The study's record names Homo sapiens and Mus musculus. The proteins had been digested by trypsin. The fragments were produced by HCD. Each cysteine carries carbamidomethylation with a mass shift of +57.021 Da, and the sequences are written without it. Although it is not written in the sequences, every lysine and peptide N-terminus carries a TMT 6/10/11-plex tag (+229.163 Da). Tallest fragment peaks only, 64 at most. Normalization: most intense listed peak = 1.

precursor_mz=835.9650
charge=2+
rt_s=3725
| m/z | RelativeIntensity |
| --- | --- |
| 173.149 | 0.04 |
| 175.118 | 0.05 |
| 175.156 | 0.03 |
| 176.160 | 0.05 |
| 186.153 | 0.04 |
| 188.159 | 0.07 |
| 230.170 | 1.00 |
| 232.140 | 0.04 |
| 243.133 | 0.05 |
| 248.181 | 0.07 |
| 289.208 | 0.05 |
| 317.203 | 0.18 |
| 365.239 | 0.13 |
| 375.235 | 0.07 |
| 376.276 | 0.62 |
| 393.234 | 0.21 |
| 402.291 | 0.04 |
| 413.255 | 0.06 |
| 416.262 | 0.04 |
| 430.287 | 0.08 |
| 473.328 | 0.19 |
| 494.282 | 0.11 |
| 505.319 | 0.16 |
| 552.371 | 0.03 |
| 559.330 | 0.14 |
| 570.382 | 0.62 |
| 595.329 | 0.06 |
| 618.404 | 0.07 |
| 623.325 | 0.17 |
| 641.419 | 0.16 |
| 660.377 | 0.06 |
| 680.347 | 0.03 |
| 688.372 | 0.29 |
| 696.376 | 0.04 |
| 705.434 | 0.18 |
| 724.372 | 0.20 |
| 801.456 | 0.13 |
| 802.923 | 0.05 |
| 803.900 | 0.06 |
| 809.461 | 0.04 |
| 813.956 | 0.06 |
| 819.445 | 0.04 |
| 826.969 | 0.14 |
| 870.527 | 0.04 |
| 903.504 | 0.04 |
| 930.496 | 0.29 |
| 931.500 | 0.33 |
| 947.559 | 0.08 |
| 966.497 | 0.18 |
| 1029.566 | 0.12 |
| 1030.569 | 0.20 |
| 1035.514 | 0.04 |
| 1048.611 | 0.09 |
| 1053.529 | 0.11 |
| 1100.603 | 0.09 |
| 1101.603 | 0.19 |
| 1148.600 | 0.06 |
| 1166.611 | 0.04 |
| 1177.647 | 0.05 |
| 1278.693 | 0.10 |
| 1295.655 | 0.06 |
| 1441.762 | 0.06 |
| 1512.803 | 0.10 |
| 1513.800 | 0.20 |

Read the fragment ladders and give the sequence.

Precursor record: m/z 835.9650 | charge 2+ | neutral mass 1669.915 Da.

y-ion series, C-terminus onward, starting at 19.018 (water plus a proton):
y1 376.276: +357.258 = K(+229.16)
y2 505.319: +129.043 = E
y3 618.404: +113.085 = L/I
y4 705.434: +87.030 = S
y6 947.559: +242.125 = a gap that could be E + L/I
y7 1048.611: +101.052 = T
y8 1177.647: +129.036 = E
y9 1278.693: +101.046 = T
Final y -> MH+: 392.23 = Y with the terminal +229.16

From a start of one proton (1.007), the b ions read from the N-terminal end:
b1 393.234: +392.227 = Y with the terminal +229.16
b2 494.282: +101.048 = T
b3 623.325: +129.043 = E
b4 724.372: +101.047 = T
b6 966.497: +242.125 = a gap that could be E + L/I
b7 1053.529: +87.032 = S
b8 1166.611: +113.082 = L/I
b9 1295.655: +129.044 = E
The last b ion falls 357.26 short of MH+ minus water, which corresponds to K(+229.16)

That gives YTET<gap 242.125>SLEK; these steps do not settle the rest. Each L may be isoleucine.

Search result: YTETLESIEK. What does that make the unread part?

LE accounts for the 242.125 gap (calc. 242.127).
The peptide's calculated mass is 1669.918 Da.

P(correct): 99%
What each peak is:
* 230.170 = cleaved tag
* 365.239 = a1
* 376.276 = y1
* 393.234 = b1
* 494.282 = b2
* 505.319 = y2
* 595.329 = a3
* 618.404 = y3
* 623.325 = b3
* 696.376 = a4
* 705.434 = y4
* 724.372 = b4
* 819.445 = b5-18
* 826.969 = p-18^2
* 947.559 = y6
* 966.497 = b6
* 1035.514 = b7-18
* 1048.611 = y7
* 1053.529 = b7
* 1148.600 = b8-18
* 1166.611 = b8
* 1177.647 = y8
* 1278.693 = y9
* 1295.655 = b9